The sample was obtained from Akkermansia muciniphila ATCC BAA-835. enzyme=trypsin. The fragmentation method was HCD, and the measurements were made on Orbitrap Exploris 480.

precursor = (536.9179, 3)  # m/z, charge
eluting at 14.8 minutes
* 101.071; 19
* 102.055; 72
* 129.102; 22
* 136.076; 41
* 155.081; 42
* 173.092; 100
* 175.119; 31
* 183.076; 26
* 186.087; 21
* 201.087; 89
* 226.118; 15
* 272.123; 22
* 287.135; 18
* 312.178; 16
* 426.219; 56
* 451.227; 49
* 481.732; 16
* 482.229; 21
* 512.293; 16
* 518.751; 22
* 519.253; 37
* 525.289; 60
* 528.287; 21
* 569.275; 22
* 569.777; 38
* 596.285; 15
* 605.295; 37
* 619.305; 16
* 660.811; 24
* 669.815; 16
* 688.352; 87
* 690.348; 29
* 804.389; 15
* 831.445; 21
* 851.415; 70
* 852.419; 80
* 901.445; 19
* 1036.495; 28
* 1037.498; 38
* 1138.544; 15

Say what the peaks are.
y1 175.119
y2 312.178
y3 426.219
y4 525.289
y5 688.352
y6 851.415
y8 1036.495
y8^2 518.751
y9^2 569.275
b2 201.087
b3 272.123
y7-NH3^2 481.732
y10-NH3^2 596.285
b2-H2O 183.076
a1 102.055
a2 173.092
internal GQ 186.087
internal TGQ 287.135
immonium Q 101.071
immonium Y 136.076

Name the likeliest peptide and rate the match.
EAAEATGQYYVNHR
Estimated confidence: 99%
Other candidates: n/a

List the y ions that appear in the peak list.
y1, y2, y3, y4, y5, y6, y8 and y9.

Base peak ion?
Peak m/z 173.092 -> a2: the first 2 residues (EA), charge 1+, minus CO.

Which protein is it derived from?
Small ribosomal subunit protein uS2 (rpsB, B2UPX6), residues 82 to 95.